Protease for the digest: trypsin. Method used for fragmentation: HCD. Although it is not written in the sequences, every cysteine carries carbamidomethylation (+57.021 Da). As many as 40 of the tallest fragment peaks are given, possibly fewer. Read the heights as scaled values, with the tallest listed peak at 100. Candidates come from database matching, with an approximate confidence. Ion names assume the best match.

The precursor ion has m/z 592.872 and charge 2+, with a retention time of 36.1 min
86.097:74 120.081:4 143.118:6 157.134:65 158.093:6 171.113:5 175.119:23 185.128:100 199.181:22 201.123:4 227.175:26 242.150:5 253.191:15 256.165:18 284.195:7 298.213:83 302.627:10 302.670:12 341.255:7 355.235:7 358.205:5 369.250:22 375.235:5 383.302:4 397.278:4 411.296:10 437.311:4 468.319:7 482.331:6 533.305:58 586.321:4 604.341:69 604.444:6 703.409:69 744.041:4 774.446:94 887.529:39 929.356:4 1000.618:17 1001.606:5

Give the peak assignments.
175.119  y1 +R
375.235  y3 +SL
533.305  y5 +GT
604.341  y6 +A
302.670  y6^2
703.409  y7 +V
774.446  y8 +A
887.529  y9 +L
1000.618  y10 +L
185.128  b2 +AI
298.213  b3 +L
411.296  b4 +L
482.331  b5 +A
158.093  y1-NH3
358.205  y3-NH3
157.134  a2
383.302  a4
143.118  int AV-CO
171.113  int AV
199.181  int IL-CO
201.123  int SL
227.175  int IL
242.150  int AVA
284.195  int LAV
355.235  int LAVA
397.278  int LLAV
86.097  immonium L/I

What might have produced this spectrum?
AILLAVAGTSLR
Confidence: 99%

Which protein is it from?
T complex protein 1 subunit zeta (EmuJ_000140900, A0A077RCZ4), residues 149 to 160.

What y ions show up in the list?
y1, y3, y5, y6, y7, y8, y9 and y10.

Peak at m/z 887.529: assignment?
The ion at m/z 887.529 is y9, corresponding to the last 9 residues (LAVAGTSLR), charge 1+.